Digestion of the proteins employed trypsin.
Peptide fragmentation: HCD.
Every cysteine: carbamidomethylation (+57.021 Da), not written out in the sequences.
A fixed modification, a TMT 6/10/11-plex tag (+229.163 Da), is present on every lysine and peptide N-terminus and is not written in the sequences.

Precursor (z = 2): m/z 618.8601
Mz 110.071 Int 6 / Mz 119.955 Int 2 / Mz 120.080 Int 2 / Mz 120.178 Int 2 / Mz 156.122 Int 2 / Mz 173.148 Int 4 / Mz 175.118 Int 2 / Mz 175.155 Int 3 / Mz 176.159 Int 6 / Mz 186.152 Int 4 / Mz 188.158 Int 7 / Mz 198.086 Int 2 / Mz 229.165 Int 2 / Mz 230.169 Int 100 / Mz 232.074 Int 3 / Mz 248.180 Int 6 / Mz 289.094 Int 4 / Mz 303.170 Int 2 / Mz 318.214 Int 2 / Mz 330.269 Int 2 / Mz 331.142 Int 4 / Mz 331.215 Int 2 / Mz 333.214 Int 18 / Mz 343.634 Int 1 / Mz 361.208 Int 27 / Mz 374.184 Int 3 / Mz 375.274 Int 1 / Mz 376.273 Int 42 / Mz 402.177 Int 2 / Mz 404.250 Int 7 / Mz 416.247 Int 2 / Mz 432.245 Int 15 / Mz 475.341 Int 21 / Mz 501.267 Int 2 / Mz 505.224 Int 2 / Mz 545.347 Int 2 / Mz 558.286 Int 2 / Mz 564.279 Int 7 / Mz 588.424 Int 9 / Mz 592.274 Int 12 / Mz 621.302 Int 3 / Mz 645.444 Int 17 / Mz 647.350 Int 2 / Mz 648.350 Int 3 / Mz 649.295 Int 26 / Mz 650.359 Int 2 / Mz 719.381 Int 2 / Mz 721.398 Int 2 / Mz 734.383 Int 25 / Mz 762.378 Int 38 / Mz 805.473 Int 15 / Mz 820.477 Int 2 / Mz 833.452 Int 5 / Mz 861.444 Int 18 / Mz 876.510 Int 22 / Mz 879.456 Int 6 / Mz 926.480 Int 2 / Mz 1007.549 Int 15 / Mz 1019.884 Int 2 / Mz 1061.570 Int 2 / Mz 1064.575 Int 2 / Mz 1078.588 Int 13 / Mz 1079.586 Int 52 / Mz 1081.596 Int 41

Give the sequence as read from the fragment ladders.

Precursor m/z = 618.8601, charge = 2+, neutral mass = 1235.706 Da.

y series, reading in from the C-terminus, initial value water plus a proton (19.018):
y1 376.273: +357.255 = K(+229.16)
y2 475.341: +99.068 = V
y3 588.424: +113.083 = L/I
y4 645.444: +57.020 = G
y5 805.473: +160.029 = C(+57.02)
y6 876.510: +71.037 = A
Gap between the last y ion and the whole peptide (MH+): 360.20 = M with the terminal +229.16

b ions in order from the N-terminus, measured from a proton (1.007):
b1 361.208: +360.201 = M with the terminal +229.16
b2 432.245: +71.037 = A
b3 592.274: +160.029 = C(+57.02)
b4 649.295: +57.021 = G
b5 762.378: +113.083 = L/I
b6 861.444: +99.066 = V
From the end of the b ladder to the whole peptide (MH+, less water): 357.26 = K(+229.16)

Sequence matched: MACGLVK (theoretical mass 1235.714 Da). The mass differences alone cannot distinguish L from I.

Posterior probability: 99%
Fragment assignments:
- 230.17: whole tag
- 376.27: y1
- 762.38: b5
- 361.21: b1
- 649.30: b4
- 734.38: a5
- 876.51: y6
- 475.34: y2
- 333.21: a1
- 861.44: b6
- 645.44: y4
- 805.47: y5
- 432.25: b2
- 592.27: b3
- 588.42: y3
- 404.25: a2
- 564.28: a3
- 833.45: a6
- 289.09: int ACG
- 331.14: int CGL
- 232.07: int AC
- 621.30: a4
- 402.18: int ACGL